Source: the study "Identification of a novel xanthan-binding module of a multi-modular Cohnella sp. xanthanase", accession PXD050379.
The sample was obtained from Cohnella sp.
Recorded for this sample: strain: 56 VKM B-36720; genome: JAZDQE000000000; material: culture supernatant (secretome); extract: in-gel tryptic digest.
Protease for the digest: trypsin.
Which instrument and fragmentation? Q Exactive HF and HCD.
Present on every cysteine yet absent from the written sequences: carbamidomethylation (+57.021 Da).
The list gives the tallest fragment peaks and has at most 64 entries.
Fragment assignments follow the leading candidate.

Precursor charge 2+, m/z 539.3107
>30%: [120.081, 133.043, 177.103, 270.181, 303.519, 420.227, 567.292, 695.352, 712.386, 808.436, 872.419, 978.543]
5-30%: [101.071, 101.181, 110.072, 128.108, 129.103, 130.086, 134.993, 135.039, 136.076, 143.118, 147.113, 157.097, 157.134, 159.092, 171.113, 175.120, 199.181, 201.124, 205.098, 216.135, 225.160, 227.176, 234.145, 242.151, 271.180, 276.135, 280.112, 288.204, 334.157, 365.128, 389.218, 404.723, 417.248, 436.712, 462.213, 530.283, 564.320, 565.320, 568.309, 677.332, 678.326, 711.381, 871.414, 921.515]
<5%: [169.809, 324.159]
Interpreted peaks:
* 147.11 = y1 +K
* 234.15 = y2 +S
* 420.23 = y3 +W
* 567.29 = y4 +F
* 695.35 = y5 +Q
* 808.44 = y6 +L
* 404.72 = y6^2
* 921.52 = y7 +I
* 978.54 = y8 +G
* 157.10 = b2 +VG
* 270.18 = b3 +I
* 130.09 = y1-NH3
* 216.14 = y2-H2O
* 678.33 = y5-NH3
* 129.10 = a2
* 143.12 = int GI-CO
* 171.11 = int GI
* 199.18 = int IL-CO
* 227.18 = int IL
* 242.15 = int LQ
* 276.14 = int QF
* 334.16 = int FW
* 389.22 = int LQF
* 462.21 = int QFW
* 101.07 = Q immonium
* 120.08 = F immonium
* 159.09 = W immonium
First choice: VGILQFWSK
How sure: 99%
Modified residues: none; Explained intensity: 59%; Backbone bonds with an ion: 8 of 8; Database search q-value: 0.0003; From protein: ABC transporter substrate-binding protein (KB449_34325, A0ABT6TT71); Residues: 217-225; Measured neutral mass: 1076.607 Da